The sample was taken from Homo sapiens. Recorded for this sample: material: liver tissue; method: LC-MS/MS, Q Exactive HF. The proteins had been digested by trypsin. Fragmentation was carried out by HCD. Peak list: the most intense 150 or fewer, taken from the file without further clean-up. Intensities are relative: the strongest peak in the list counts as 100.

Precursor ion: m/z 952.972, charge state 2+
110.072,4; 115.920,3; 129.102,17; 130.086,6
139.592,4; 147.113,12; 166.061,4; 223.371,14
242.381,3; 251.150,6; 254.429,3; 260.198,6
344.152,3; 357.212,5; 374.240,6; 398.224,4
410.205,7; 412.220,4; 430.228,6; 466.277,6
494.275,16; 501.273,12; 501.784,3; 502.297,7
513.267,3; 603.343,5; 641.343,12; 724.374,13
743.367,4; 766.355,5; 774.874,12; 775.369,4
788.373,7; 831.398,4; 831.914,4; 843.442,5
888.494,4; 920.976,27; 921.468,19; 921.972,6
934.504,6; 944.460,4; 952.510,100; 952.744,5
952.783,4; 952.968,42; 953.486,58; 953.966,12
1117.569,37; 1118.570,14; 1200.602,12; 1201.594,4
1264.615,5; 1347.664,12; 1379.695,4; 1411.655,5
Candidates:
1. KDIHFM(+15.99)PC(+57.02)SGLTGANLK - weak, 60%
2. KDIHFM(+15.99)PC(+57.02)SGLTGANIK - very weak, 35%
Mass alone cannot separate the I and L versions.
Observed mass: 1903.929 Da
Assigned peaks for the first candidate:
147.113 → y1
260.198 → y2
374.240 → y3
502.297 → y5
603.343 → y6
1117.569 → y11
1264.615 → y12
1411.655 → y13
774.874 → y14++
831.398 → y15++
357.212 → b3
494.275 → b4
641.343 → b5
788.373 → b6
766.355 → b14++
129.102 → y1-H2O
130.086 → y1-NH3
843.442 → y9-NH3
1200.602 → y12-CH4SO
1347.664 → y13-CH4SO
724.374 → b6-CH4SO
466.277 → a4
920.976 → prec-CH4SO++
944.460 → prec-NH3++
952.968 → prec++
251.150 → int IH
110.072 → Imm-H
775.369 → y14++ M+1
1118.570 → y11 M+1